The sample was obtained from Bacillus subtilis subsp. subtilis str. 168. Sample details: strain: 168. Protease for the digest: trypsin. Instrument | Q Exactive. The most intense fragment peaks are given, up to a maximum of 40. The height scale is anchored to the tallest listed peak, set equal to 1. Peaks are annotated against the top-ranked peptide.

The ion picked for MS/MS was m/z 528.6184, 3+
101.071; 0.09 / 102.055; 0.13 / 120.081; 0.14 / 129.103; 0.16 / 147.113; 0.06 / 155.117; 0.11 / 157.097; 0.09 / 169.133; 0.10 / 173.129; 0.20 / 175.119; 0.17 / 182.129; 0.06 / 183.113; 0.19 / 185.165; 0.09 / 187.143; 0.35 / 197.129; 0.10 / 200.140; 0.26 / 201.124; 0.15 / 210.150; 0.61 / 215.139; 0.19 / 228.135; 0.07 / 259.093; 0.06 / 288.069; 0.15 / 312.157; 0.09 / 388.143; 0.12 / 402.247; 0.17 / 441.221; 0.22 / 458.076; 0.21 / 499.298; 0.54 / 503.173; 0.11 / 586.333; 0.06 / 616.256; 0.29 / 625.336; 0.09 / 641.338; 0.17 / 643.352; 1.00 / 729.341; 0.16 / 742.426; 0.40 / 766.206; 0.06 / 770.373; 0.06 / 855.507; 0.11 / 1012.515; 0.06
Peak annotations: y7 at 643.352; y5 at 499.298; y8 at 742.426; b6 at 616.256; a2 at 173.129; b2-H2O at 183.113; y1 at 175.119; y4 at 402.247; int(VG-CO) at 129.103; b7 at 729.341; b2 at 201.124; y9 at 855.507; int(PV) at 197.129; int(PV-CO) at 169.133; int(VG) at 157.097; y7-H2O at 625.336; Imm-Q at 101.071; int(VAG) at 228.135; y6 at 586.333
Proposed peptide: ISGQDDIIVGSPVAGR
ID confidence: uncertain
Alternative assignments: LSGQDDIIVGSPVAGR, uncertain
Leucine and isoleucine cannot be told apart here.
Neutral mass: 1582.833 Da